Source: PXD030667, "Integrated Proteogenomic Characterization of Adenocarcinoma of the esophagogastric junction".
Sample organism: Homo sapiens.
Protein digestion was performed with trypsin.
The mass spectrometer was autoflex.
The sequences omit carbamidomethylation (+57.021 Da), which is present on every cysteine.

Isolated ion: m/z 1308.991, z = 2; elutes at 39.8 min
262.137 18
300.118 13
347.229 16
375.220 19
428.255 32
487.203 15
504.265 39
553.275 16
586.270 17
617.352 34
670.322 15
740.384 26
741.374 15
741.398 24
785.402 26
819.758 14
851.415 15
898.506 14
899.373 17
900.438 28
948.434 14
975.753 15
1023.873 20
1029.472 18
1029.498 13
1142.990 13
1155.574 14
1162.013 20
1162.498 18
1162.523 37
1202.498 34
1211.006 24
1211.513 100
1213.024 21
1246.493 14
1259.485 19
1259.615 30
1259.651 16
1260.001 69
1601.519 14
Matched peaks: 262.137 y2 +DK, 375.220 y3 +I, 504.265 y4 +E, 617.352 y5 +L, 899.373 y7 +S(ph)D, 586.270 b5, 785.402 b7 +KA, 900.438 b8 +D, 1029.472 b9 +E, 1260.001 p-H3PO4^2, 487.203 int EEDL
Call: VEEDLKADEPS(ph)S(ph)EES(ph)DLEIDK [strong]
Elemental formula: C98H160N23O54P3 | Monoisotopic mass: 2615.9694 Da | Matched intensity: 32% | Bond coverage: 9 of 20 | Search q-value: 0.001 | Measured neutral mass: 2615.967 Da